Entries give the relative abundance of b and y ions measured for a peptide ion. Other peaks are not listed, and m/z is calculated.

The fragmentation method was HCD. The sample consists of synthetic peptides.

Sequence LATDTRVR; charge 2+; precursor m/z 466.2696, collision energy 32
175.119 31 y1
185.128 29 b2
266.172 100 y4++
274.187 7 y2
323.685 7 y5++
374.209 18 y6++
409.728 25 y7++
531.336 10 y4
747.411 12 y6
757.420 7 b7

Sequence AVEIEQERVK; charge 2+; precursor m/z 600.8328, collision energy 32
147.113 11 y1
171.113 76 b2
246.181 3 y2
300.155 56 b3
394.717 5 y6++
402.282 16 y3
413.239 7 b4
451.259 21 y7++
478.246 2 b8++
515.780 46 y8++
531.325 13 y4
542.282 4 b5
565.314 16 y9++
659.383 46 y5
788.426 100 y6
901.510 66 y7
955.484 9 b8
1030.553 85 y8
1054.553 3 b9

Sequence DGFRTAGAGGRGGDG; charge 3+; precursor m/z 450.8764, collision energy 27
173.056 7 b2
191.066 3 y2
238.616 1 b4++
248.088 1 y3
259.620 1 y6++
288.130 13 y7++
289.140 2 b5++
305.109 1 y4
320.124 1 b3
323.649 11 y8++
324.659 3 b6++
352.160 4 y9++
353.169 5 b7++
387.678 1 y10++
388.688 3 b8++
417.199 1 b9++
461.210 1 y5
476.225 3 b4
516.253 19 y12++
518.232 17 y6
523.760 1 b11++
552.271 3 b12++
575.253 100 y7
577.273 8 b5
580.781 8 b13++
589.787 36 y13++
618.297 15 y14++
638.295 8 b14++
646.290 13 y8
648.310 12 b6
703.312 27 y9
705.331 36 b7
774.349 2 y10
776.369 6 b8
833.390 1 b9
875.397 1 y11

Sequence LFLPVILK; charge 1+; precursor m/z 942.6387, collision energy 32
373.281 32 y3
569.402 78 y5
570.365 38 b5
682.486 37 y6
683.449 100 b6
796.533 29 b7

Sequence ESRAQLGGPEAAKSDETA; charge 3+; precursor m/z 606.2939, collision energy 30
191.103 38 y2
217.082 1 b2
286.643 4 b5++
320.145 1 y3
343.185 3 b6++
371.696 3 b7++
373.183 4 b3
400.206 8 b8++
444.220 3 b4
448.733 4 b9++
461.212 1 y9++
509.738 50 y10++
513.254 12 b10++
522.204 1 y5
538.249 3 y11++
548.773 8 b11++
566.759 1 y12++
572.279 27 b5
650.299 14 y6
685.363 27 b6
691.855 4 b14++
721.336 28 y7
742.384 48 b7
749.368 18 b15++
792.373 32 y8
799.406 100 b8
800.900 2 y16++
813.890 35 b16++
864.413 6 b17++
921.416 11 y9
1018.469 8 y10
1025.501 9 b10
1075.490 3 y11
1096.538 5 b11
1132.512 4 y12
1167.575 11 b12

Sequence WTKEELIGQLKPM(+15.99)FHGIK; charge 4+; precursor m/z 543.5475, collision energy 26
147.113 2 y1
201.120 1 y5+++
260.197 1 y2
288.134 1 b2
317.218 1 y3
337.661 1 b5++
394.203 5 b6++
405.562 1 y10+++
416.229 1 b3
423.221 2 y7++
424.569 8 y11+++
450.745 3 b7++
454.277 1 y4
462.264 7 y12+++
479.256 1 b8++
487.268 2 y8++
499.959 1 y13+++
543.285 10 b9++
543.810 37 y9++
545.272 1 b4
585.987 1 y15+++
599.827 2 b10++
607.839 7 y10++
628.685 5 y16+++
636.350 100 y11++
637.998 1 b16+++
662.368 9 y17+++
674.314 6 b5
675.692 2 b17+++
692.892 19 y12++
712.401 1 b12++
749.434 2 y13++
787.398 31 b6
813.955 1 y14++
845.434 8 y7
878.477 2 y15++
900.483 3 b7
956.493 1 b16++
957.504 1 b8
973.529 1 y8
1086.613 1 y9